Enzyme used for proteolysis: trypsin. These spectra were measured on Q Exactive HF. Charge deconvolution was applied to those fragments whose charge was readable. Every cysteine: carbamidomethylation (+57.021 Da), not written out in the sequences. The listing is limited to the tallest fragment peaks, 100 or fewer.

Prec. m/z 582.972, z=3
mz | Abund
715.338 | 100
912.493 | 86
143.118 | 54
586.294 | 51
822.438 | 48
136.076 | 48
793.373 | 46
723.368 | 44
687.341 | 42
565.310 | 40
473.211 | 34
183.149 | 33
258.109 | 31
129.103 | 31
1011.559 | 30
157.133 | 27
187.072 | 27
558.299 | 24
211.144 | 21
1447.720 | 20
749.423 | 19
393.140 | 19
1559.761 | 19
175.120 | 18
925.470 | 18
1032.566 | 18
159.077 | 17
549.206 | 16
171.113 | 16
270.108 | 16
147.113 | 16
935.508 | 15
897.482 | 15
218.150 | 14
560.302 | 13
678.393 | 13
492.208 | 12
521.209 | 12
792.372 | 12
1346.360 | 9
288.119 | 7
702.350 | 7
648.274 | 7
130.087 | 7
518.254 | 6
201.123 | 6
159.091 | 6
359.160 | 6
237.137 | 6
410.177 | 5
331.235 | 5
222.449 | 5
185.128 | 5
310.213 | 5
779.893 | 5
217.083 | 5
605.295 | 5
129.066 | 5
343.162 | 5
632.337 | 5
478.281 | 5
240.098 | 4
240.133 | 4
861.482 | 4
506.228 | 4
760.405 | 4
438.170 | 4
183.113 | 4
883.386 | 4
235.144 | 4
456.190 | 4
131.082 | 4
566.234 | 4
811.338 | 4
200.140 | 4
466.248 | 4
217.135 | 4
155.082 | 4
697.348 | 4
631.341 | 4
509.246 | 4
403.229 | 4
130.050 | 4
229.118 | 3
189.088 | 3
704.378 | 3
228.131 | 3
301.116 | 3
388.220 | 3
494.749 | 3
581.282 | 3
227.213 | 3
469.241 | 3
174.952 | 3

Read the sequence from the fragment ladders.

Precursor m/z 582.972, charge 3+, neutral mass 1745.894 Da.

y fragments, read from the C-terminus, starting with one water and one proton (19.018):
y1 147.113: +128.095 = K
y2 218.150: +71.037 = A
y3 331.235: +113.085 = L/I
y5 560.302: +229.067 = a gap that fits D + N (order open)
y6 723.368: +163.066 = Y
y7 822.438: +99.070 = V
y8 935.508: +113.070 = L/I
y9 1032.566: +97.058 = P
From: last y ion; to: whole peptide (MH+); difference: 714.34 = a stretch of undetermined residues

b series from the N-terminal end, starting value H+ (1.007):
b 473.211: +472.204 = a stretch of undetermined residues
b 586.294: +113.083 = L/I
b 715.338: +129.044 = E
b 925.470: +210.132 = a gap that fits L/I + P (order open)

Sequence with mass gaps: <472.204>LEPLVY<229.067>LAK. L stands for leucine or isoleucine, which have the same mass.

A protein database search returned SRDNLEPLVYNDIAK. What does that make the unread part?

SRDN accounts for the 472.204 gap (calc. 472.203).
ND accounts for the 229.067 gap (calc. 229.070).
The whole peptide comes to 1745.895 Da, against 1745.894 measured.

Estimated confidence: 99%
Annotation:
129.103 → y1-H2O
130.087 → y1-NH3
136.076 → immonium Y
147.113 → y1
200.140 → y2-H2O
201.123 → y2-NH3
218.150 → y2
310.213 → int. PLV
331.235 → y3
343.162 → int. DNL
393.140 → int. YND
456.190 → b4-NH3
473.211 → b4
492.208 → int. VYND
506.228 → int. YNDI
558.299 → a5
560.302 → y5
586.294 → b5
687.341 → a6
702.350 → int. PLVYND
715.338 → b6
723.368 → y6
822.438 → y7
897.482 → a8
925.470 → b8
935.508 → y8
1032.566 → y9